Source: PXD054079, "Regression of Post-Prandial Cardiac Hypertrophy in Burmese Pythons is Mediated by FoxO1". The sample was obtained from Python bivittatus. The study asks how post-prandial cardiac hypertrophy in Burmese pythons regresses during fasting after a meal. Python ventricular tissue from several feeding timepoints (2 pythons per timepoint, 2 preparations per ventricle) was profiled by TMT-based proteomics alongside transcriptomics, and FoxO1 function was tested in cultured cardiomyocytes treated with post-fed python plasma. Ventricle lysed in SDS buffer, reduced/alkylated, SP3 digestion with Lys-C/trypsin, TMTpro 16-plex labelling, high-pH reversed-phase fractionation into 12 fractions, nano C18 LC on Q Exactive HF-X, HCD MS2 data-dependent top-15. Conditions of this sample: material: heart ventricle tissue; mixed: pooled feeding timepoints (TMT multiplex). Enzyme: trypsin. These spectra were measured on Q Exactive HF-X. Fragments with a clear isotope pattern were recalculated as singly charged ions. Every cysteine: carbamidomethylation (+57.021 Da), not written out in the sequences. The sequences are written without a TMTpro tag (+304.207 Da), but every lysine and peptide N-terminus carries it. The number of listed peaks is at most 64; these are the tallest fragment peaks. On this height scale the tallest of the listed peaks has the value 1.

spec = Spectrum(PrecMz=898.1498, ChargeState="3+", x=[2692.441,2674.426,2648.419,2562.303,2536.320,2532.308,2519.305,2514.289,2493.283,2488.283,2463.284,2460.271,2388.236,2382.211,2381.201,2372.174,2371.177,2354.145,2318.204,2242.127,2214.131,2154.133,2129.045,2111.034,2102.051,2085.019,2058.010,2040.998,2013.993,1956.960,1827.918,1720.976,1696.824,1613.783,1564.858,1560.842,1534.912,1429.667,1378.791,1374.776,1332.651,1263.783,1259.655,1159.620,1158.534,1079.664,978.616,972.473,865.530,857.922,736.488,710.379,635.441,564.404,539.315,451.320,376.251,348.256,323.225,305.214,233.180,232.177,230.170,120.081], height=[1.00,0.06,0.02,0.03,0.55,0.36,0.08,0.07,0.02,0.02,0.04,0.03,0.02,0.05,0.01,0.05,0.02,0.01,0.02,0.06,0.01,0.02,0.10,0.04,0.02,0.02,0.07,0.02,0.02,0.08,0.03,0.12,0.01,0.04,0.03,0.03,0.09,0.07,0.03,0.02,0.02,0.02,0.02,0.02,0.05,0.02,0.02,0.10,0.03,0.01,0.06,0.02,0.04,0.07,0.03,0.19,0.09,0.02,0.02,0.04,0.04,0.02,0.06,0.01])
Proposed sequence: AYGNFDADRDALTLETAIK [almost certain]
PTMs: only the fixed ones; Formula: C107[13C]14H192N26[15N]4O38; Monoisotopic mass: 2691.4365 Da; Intensity explained: 59%; Cleavages seen: 13 of 18; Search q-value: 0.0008; Taxon: Python bivittatus
Fragment assignments: 120.08 (immonium F) | 305.21 (tag ion) | 348.26 (a1) | 376.25 (b1) | 451.32 (y1) | 539.32 (b2) | 564.40 (y2) | 635.44 (y3) | 710.38 (b4) | 736.49 (y4) | 857.92 (b13^2) | 865.53 (y5) | 972.47 (b6) | 978.62 (y6) | 1079.66 (y7) | 1158.53 (b8) | 1263.78 (y9) | 1429.67 (b10) | 1534.91 (y11) | 1613.78 (b12) | 1696.82 (b13-H2O) | 1720.98 (y13) | 1827.92 (b14) | 1956.96 (b15) | 2041.00 (b16-NH3) | 2058.01 (b16) | 2111.03 (b17-H2O) | 2129.05 (b17) | 2154.13 (y17) | 2214.13 (a18) | 2242.13 (b18) | 2692.44 (p)